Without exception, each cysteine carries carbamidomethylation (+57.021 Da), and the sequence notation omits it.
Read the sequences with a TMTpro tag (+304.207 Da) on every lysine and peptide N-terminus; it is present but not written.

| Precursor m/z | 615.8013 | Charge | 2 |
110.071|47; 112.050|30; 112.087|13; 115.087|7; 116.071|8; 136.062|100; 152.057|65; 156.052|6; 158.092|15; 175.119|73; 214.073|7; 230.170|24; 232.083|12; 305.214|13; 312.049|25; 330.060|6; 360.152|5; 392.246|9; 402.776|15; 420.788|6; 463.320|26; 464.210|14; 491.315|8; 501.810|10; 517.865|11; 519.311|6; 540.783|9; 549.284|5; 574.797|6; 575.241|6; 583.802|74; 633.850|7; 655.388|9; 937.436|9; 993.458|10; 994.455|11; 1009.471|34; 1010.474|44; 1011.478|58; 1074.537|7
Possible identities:
#1 SVM(ox)ESSDR (0.99)
Mods: oxidation on M3
Intensity explained: 30%
Cleavages seen: 4 of 7
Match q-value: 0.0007
Organism: Homo sapiens
Precursor neutral mass: 1229.588 Da
Peak annotations: 175.12 [y(1)+] | 464.21 [y(4)+] | 392.25 [b(1)+] | 491.32 [b(2)+] | 158.09 [y(1)-NH3+] | 360.15 [y(3)-NH3+] | 575.24 [y(5)-H2O+] | 463.32 [a(2)+] | 583.80 [precursor-CH4SO++] | 112.09 [Imm-R-NH3] | 305.21 [intact tag]

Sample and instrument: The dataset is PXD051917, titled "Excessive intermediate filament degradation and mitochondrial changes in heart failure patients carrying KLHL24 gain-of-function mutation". This one is from Homo sapiens. Digestion: trypsin. Mass spectrometer: Orbitrap Exploris 480. Fragmentation method: HCD.